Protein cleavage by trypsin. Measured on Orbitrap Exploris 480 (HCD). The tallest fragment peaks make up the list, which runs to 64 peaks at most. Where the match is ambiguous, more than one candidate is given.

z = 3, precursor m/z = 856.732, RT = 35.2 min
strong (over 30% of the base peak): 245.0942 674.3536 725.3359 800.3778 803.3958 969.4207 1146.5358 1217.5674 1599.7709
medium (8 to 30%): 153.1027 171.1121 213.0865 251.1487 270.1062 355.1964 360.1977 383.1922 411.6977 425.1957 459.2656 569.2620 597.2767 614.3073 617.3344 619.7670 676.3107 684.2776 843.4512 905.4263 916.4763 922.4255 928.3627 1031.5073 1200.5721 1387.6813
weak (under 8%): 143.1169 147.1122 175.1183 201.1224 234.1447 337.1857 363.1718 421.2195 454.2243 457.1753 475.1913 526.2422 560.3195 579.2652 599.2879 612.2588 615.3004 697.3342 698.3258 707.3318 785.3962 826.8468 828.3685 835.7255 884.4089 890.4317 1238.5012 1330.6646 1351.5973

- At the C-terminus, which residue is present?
  Arginine, R.

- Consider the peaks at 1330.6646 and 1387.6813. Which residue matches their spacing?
  Here the gap is 57.0167, a match for glycine (G) with its residue mass of 57.0215.

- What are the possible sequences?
  1. LHC(+71.04)TAQPM(+15.99)PDGLADDIEGGTVNAR, probability 0.85

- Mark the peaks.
  m/z 143.1169: int GL-28
m/z 171.1121: int GL
m/z 175.1183: y1
m/z 201.1224: int TV
m/z 213.0865: int PD
m/z 245.0942: int PM(+15.99)
m/z 251.1487: b2
m/z 270.1062: int PDG
m/z 360.1977: y3
m/z 363.1718: b6^2
m/z 383.1922: int PDGL
m/z 411.6977: b7^2
m/z 425.1957: b3
m/z 454.2243: int PDGLA
m/z 457.1753: int PM(+15.99)PD
m/z 459.2656: y4
m/z 475.1913: int C(+71.04)TAQ
m/z 526.2422: b4
m/z 560.3195: y5
m/z 579.2652: b5-18
m/z 597.2767: b5
m/z 617.3344: y6
m/z 619.7670: b11^2
m/z 674.3536: y7
m/z 676.3107: b12^2
m/z 707.3318: b6-18
m/z 725.3359: b6
m/z 785.3962: y8-18
m/z 800.3778: y16^2
m/z 803.3958: y8
m/z 826.8468: b15^2
m/z 890.4317: y18-64^2
m/z 905.4263: b8-64
m/z 916.4763: y9
m/z 922.4255: y18^2
m/z 969.4207: b8
m/z 1031.5073: y10
m/z 1146.5358: y11
m/z 1217.5674: y12
m/z 1330.6646: y13
m/z 1351.5973: b12
m/z 1387.6813: y14
m/z 1599.7709: y16

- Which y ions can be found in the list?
  y1, y3, y4, y5, y6, y7, y8, y9, y10, y11, y12, y13, y14, y16 and y18.

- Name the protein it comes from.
  Elongation factor 2 (eef-2, P29691), residues 596 to 619.